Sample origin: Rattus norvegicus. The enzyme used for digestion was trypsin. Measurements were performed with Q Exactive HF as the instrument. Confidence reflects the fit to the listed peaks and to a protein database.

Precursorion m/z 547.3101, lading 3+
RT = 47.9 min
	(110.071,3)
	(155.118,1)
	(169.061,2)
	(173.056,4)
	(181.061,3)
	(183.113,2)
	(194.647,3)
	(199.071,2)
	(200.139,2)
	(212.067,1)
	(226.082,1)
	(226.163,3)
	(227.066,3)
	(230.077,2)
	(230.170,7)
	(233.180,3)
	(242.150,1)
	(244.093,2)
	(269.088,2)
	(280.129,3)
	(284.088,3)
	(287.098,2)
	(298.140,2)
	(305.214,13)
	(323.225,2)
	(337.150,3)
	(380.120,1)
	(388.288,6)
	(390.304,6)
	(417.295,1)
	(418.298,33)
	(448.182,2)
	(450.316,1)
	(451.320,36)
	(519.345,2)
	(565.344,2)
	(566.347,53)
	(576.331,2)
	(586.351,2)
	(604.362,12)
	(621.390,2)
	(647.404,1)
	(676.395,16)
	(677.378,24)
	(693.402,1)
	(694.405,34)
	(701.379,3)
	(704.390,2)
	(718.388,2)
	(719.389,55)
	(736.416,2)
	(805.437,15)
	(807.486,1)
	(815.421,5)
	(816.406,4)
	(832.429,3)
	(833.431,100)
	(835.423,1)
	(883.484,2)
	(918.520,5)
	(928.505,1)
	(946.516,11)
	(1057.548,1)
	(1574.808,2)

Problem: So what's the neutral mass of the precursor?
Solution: 1638.908 Da, from (m/z − 1.00728) × 3.

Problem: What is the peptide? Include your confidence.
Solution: (+304.21)-LEGDNIQDK(+304.21) (0.99)

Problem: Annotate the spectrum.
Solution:
451.320 y1
226.163 y1^2+
566.347 y2
694.405 y3
807.486 y4
418.298 b1
604.362 b3
719.389 b4
833.431 b5
946.516 b6
676.395 y3-H2O
677.378 y3-NH3
586.351 b3-H2O
701.379 b4-H2O
815.421 b5-H2O
816.406 b5-NH3
928.505 b6-H2O
1057.548 b7-NH3
390.304 a1
519.345 a2
805.437 a5
918.520 a6
173.056 internal-GD
230.077 internal-DN
242.150 internal-IQ
244.093 internal-QD
287.098 internal-GDN
305.214 cleaved tag

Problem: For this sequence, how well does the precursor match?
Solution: Error in ppm: +0.7 (calculated m/z 547.3097).

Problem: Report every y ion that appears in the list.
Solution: y1, y2, y3 and y4.

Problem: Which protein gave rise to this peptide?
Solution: Staphylococcal nuclease domain-containing protein 1 (Snd1, Q66X93), residues 377 to 385.